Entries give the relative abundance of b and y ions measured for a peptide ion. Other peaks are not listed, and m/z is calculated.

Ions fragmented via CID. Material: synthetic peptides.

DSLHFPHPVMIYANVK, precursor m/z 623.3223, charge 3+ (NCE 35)
-----
203.066   4 = b_2+;
227.108   7 = b_4++;
246.181   4 = y_2+;
300.642   4 = b_5++;
316.150   1 = b_3+;
354.208   2 = y_6++;
360.224   7 = y_3+;
417.698   25 = b_7++;
419.728   8 = y_7++;
431.261   12 = y_4+;
453.209   33 = b_4+;
466.225   17 = b_8++;
469.262   2 = y_8++;
515.759   37 = b_9++;
517.789   93 = y_9++;
581.279   25 = b_10++;
586.318   57 = y_10++;
594.325   37 = y_5+;
600.278   49 = b_5+;
634.845   14 = y_11++;
637.821   10 = b_11++;
697.330   7 = b_6+;
707.409   33 = y_6+;
708.379   58 = y_12++;
719.353   17 = b_12++;
754.871   11 = b_13++;
776.908   51 = y_13++;
811.893   41 = b_14++;
833.450   20 = y_14++;
834.389   100 = b_7+;
838.449   100 = y_7+;
861.427   24 = b_15++;
876.966   6 = y_15++;
931.442   6 = b_8+;
937.518   16 = y_8+;
1030.510   1 = b_9+;
1034.570   43 = y_9+;
1161.551   2 = b_10+;
1171.629   1 = y_10+;
1268.682   6 = y_11+
-----

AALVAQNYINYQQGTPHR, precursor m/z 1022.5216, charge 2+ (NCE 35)
-----
312.178   3 = y_2+;
355.234   8 = b_4+;
409.231   67 = y_3+;
426.271   6 = b_5+;
510.278   10 = y_4+;
550.765   4 = y_9++;
554.330   13 = b_6+;
567.300   28 = y_5+;
607.307   4 = y_10++;
668.373   8 = b_7+;
688.839   3 = y_11++;
695.358   45 = y_6+;
745.860   9 = y_12++;
809.890   13 = y_13++;
823.417   54 = y_7+;
831.436   24 = b_8+;
845.408   21 = y_14++;
894.942   14 = y_15++;
935.466   9 = b_17++;
944.520   29 = b_9+;
951.484   24 = y_16++;
986.480   73 = y_8+;
987.003   60 = y_17++;
1058.563   15 = b_10+;
1100.523   100 = y_9+;
1213.607   45 = y_10+;
1221.626   24 = b_11+;
1349.685   6 = b_12+;
1376.671   35 = y_11+;
1477.743   17 = b_13+;
1490.714   31 = y_12+;
1534.765   3 = b_14+;
1618.772   29 = y_13+;
1635.812   14 = b_15+;
1689.809   10 = y_14+;
1869.924   19 = b_17+
-----

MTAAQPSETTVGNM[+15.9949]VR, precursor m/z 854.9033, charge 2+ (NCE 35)
-----
304.133   1 = b_3+;
375.170   4 = b_4+;
421.223   1 = y_3+;
503.228   15 = b_5+;
535.266   2 = y_4+;
592.287   18 = y_5+;
603.793   5 = y_11++;
667.822   4 = y_12++;
691.356   5 = y_6+;
703.341   2 = y_13++;
738.859   4 = y_14++;
792.403   4 = y_7+;
816.356   3 = b_8+;
893.451   8 = y_8+;
917.403   2 = b_9+;
1018.451   2 = b_10+;
1022.494   2 = y_9+;
1109.526   2 = y_10+;
1117.519   6 = b_11+;
1206.578   100 = y_11+;
1334.637   6 = y_12+;
1534.688   1 = b_15+
-----

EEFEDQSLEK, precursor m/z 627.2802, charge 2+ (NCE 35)
-----
259.092   8 = b_2+;
276.155   20 = y_2+;
360.182   41 = y_6++;
389.239   18 = y_3+;
406.161   4 = b_3+;
424.703   1 = y_7++;
476.271   58 = y_4+;
498.238   81 = y_8++;
535.203   7 = b_4+;
562.759   4 = y_9++;
604.330   33 = y_5+;
650.230   5 = b_5+;
719.357   100 = y_6+;
778.289   4 = b_6+;
848.400   52 = y_7+;
865.321   2 = b_7+;
978.405   4 = b_8+;
995.468   36 = y_8+;
1107.448   6 = b_9+
-----

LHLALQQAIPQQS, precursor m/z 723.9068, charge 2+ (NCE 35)
-----
234.108   2 = y_2+;
459.220   59 = y_4+;
548.355   1 = b_5+;
572.304   3 = y_5+;
643.341   1 = y_6+;
671.385   12 = b_12++;
676.414   2 = b_6+;
771.400   2 = y_7+;
804.473   2 = b_7+;
875.510   5 = b_8+;
899.458   1 = y_8+;
988.594   100 = b_9+;
1213.705   2 = b_11+
-----

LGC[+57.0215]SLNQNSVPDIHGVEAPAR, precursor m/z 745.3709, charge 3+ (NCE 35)
-----
272.148   1 = y_5++;
331.143   5 = b_3+;
343.209   4 = y_3+;
414.246   14 = y_4+;
418.175   8 = b_4+;
418.722   10 = y_8++;
475.264   32 = y_9++;
531.260   4 = b_5+;
532.778   1 = y_10++;
543.289   10 = y_5+;
581.304   100 = y_11++;
630.838   17 = y_12++;
642.357   5 = y_6+;
645.302   10 = b_6+;
674.354   18 = y_13++;
699.378   34 = y_7+;
731.376   21 = y_14++;
768.367   3 = b_14++;
773.361   4 = b_7+;
795.405   10 = y_15++;
796.878   3 = b_15++;
836.437   8 = y_8+;
846.412   5 = b_16++;
852.427   51 = y_16++;
887.404   3 = b_8+;
908.969   15 = y_17++;
910.933   3 = b_17++;
946.452   2 = b_18++;
949.521   5 = y_9+;
952.485   21 = y_18++;
974.436   2 = b_9+;
994.978   1 = b_19++;
1030.497   5 = b_20++;
1032.500   4 = y_19++;
1061.011   4 = y_20++;
1064.548   1 = y_10+;
1073.504   14 = b_10+;
1161.601   20 = y_11+;
1285.584   9 = b_12+;
1347.702   1 = y_13+;
1398.668   1 = b_13+
-----

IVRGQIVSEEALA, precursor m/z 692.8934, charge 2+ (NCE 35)
-----
369.261   3 = b_3+;
491.788   1 = b_9++;
532.261   2 = y_5+;
554.341   4 = b_5+;
556.309   9 = b_10++;
591.828   100 = b_11++;
619.293   6 = y_6+;
636.351   2 = y_12++;
648.370   95 = b_12++;
667.425   7 = b_6+;
718.362   2 = y_7+;
766.493   21 = b_7+;
853.525   4 = b_8+;
982.568   5 = b_9+;
1111.611   5 = b_10+;
1182.648   21 = b_11+
-----

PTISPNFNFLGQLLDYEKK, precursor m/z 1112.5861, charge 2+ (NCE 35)
-----
399.224   6 = b_4+;
404.250   3 = y_3+;
496.277   2 = b_5+;
547.298   1 = y_9++;
567.314   43 = y_4+;
610.320   3 = b_6+;
682.341   27 = y_5+;
734.396   3 = y_12++;
757.388   6 = b_7+;
795.425   18 = y_6+;
807.930   2 = y_13++;
864.951   2 = y_14++;
871.431   7 = b_8+;
908.509   24 = y_7+;
913.478   100 = y_15++;
956.994   85 = y_16++;
1013.536   30 = y_17++;
1018.499   9 = b_9+;
1036.567   7 = y_8+;
1039.533   5 = b_18++;
1064.060   13 = y_18++;
1093.589   60 = y_9+;
1131.583   6 = b_10+;
1188.605   4 = b_11+;
1206.673   34 = y_10+;
1316.663   7 = b_12+;
1353.741   27 = y_11+;
1429.747   7 = b_13+;
1467.784   27 = y_12+;
1542.832   7 = b_14+;
1614.853   10 = y_13+;
1657.858   23 = b_15+;
1728.896   4 = y_14+;
1820.922   2 = b_16+;
1825.948   43 = y_15+;
1912.980   10 = y_16+;
1949.964   5 = b_17+
-----

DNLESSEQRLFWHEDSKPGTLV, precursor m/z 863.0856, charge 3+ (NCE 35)
-----
343.161   6 = b_3+;
351.213   4 = y_7++;
408.727   2 = y_8++;
472.204   5 = b_4+;
473.248   2 = y_9++;
486.292   36 = y_5+;
530.239   3 = b_9++;
541.777   26 = y_10++;
559.236   4 = b_5+;
586.781   6 = b_10++;
614.387   6 = y_6+;
634.817   13 = y_11++;
646.268   3 = b_6+;
660.315   5 = b_11++;
701.419   40 = y_7+;
708.351   9 = y_12++;
753.355   15 = b_12++;
764.893   12 = y_13++;
775.310   13 = b_7+;
816.446   34 = y_8+;
821.884   38 = b_13++;
842.944   17 = y_14++;
886.405   35 = b_14++;
903.369   3 = b_8+;
906.973   9 = y_15++;
943.919   37 = b_15++;
945.489   39 = y_9+;
971.495   15 = y_16++;
987.435   9 = b_16++;
1015.010   32 = y_17++;
1051.482   43 = b_17++;
1058.526   100 = y_18++;
1059.470   19 = b_9+;
1082.548   32 = y_10+;
1100.009   6 = b_18++;
1123.048   68 = y_19++;
1128.519   5 = b_19++;
1172.554   14 = b_10+;
1179.043   12 = b_20++;
1179.590   23 = y_20++;
1235.585   5 = b_21++;
1236.611   1 = y_21++;
1268.627   16 = y_11+;
1319.623   29 = b_11+;
1415.695   9 = y_12+;
1505.702   22 = b_12+;
1642.761   2 = b_13+
-----

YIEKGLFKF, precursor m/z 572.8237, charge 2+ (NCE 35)
-----
166.086   8 = y_1+;
277.155   41 = b_2+;
277.670   3 = y_4++;
294.181   12 = y_2+;
406.197   9 = b_3+;
426.237   20 = b_7++;
434.750   9 = y_7++;
441.250   10 = y_3+;
490.284   88 = b_8++;
491.292   11 = y_8++;
534.292   3 = b_4+;
554.334   16 = y_4+;
591.314   1 = b_5+;
611.355   20 = y_5+;
704.398   35 = b_6+;
739.450   19 = y_6+;
851.466   100 = b_7+;
868.493   77 = y_7+;
979.561   14 = b_8+;
981.577   5 = y_8+
-----

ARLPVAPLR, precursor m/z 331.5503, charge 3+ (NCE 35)
-----
193.132   34 = y_3++;
219.645   9 = b_4++;
228.146   18 = b_2+;
269.179   12 = b_5++;
288.203   3 = y_2+;
304.698   100 = b_6++;
341.230   2 = b_3+;
385.256   59 = y_3+;
456.293   23 = y_4+;
537.351   15 = b_5+;
608.388   12 = b_6+
-----

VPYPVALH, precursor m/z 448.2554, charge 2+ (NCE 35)
-----
156.077   6 = y_1+;
197.128   10 = b_2+;
269.161   6 = y_2+;
340.198   1 = y_3+;
350.195   36 = y_6++;
360.192   15 = b_3+;
398.721   100 = y_7++;
439.266   15 = y_4+;
536.319   45 = y_5+;
699.382   24 = y_6+;
740.434   8 = b_7+;
796.435   5 = y_7+
-----